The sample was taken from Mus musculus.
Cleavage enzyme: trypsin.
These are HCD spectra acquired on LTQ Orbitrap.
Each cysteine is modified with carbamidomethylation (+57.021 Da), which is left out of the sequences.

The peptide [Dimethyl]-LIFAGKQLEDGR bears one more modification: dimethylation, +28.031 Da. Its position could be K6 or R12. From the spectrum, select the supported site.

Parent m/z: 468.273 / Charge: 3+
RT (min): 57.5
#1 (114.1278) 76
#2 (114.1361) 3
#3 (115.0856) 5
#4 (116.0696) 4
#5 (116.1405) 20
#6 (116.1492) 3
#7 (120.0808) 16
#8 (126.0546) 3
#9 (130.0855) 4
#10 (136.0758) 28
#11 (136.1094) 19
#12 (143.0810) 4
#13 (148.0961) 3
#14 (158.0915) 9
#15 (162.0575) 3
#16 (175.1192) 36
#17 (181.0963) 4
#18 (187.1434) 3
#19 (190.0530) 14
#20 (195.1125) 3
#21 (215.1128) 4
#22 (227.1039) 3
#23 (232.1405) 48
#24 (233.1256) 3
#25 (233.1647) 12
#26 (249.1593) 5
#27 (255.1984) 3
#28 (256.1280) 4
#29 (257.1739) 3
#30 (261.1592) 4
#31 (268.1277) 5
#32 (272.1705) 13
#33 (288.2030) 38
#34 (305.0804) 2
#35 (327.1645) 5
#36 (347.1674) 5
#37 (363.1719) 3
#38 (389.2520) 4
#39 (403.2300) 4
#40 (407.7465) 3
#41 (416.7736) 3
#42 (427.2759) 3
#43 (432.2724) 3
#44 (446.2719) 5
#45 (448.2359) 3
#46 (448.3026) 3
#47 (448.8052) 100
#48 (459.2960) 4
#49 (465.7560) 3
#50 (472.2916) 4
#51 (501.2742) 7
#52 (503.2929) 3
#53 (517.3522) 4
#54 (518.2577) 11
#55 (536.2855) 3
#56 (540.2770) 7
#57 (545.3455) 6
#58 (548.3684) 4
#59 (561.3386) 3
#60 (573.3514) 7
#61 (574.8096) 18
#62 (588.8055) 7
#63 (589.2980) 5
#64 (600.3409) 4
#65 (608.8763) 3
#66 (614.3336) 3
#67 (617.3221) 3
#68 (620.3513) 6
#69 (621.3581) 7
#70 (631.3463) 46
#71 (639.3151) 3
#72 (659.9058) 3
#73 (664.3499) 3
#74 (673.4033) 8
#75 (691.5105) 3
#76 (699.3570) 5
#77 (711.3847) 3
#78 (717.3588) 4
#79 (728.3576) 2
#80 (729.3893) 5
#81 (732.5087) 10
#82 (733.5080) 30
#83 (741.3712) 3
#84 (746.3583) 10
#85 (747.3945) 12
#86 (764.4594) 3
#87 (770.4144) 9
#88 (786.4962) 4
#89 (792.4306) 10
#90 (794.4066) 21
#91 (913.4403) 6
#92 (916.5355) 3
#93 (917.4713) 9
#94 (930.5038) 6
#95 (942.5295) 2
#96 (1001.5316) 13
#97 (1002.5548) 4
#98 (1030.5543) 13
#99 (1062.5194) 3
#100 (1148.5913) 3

y1 at 175.1192, y2 at 232.1405 and y5 at 589.2980 can be matched with the modification on K6, but not with it on R12. [Dimethyl]-LIFAGK[Dimethyl]QLEDGR, modified at K6.

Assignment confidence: 90%
Marked peaks: 175.1192 [y1], 232.1405 [y2], 347.1674 [y3], 589.2980 [y5], 717.3588 [y6], 930.5038 [y8], 465.7560 [y8 2+], 1001.5316 [y9], 501.2742 [y9 2+], 1148.5913 [y10], 574.8096 [y10 2+], 631.3463 [y11 2+], 158.0915 [y1-NH3], 215.1128 [y2-NH3], 114.1278 [a1], 120.0808 [immonium F]